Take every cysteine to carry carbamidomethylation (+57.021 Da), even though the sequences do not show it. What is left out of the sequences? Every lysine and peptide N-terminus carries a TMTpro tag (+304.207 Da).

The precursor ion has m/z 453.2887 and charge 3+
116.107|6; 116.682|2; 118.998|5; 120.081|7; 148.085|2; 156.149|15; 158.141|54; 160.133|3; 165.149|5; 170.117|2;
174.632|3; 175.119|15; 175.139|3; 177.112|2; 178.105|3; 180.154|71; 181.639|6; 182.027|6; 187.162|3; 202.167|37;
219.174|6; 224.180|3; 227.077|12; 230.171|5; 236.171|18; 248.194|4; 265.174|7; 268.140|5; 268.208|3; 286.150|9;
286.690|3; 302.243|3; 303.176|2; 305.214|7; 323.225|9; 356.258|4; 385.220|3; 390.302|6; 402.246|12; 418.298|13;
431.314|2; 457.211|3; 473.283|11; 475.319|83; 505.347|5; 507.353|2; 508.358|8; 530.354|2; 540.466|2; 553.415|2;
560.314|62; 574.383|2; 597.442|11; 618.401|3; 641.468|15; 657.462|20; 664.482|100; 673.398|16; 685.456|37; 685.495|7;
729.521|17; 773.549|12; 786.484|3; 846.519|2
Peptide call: LGPLISAVQR [99%]
Elemental formula: C55[13C]7H109N15[15N]2O16
Monoisotopic mass: 1356.8414 Da
Cleavages seen: 9 of 9
Order taken from the database: none
Peak identities: y1 = 175.12, y2 = 303.18, y3 = 402.25, y4 = 473.28, y5 = 560.31, y6 = 673.40, y7 = 786.48, b1 = 418.30, b2 = 475.32, b4 = 685.46, y2-NH3 = 286.15, y3-NH3 = 385.22, a1 = 390.30, a4 = 657.46, intact tag = 305.21

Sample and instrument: Digestion protease: trypsin. Measurements were performed with Orbitrap Exploris 480 as the instrument. Fragment m/z values are singly charged equivalents where a charge could be assigned, and as recorded otherwise.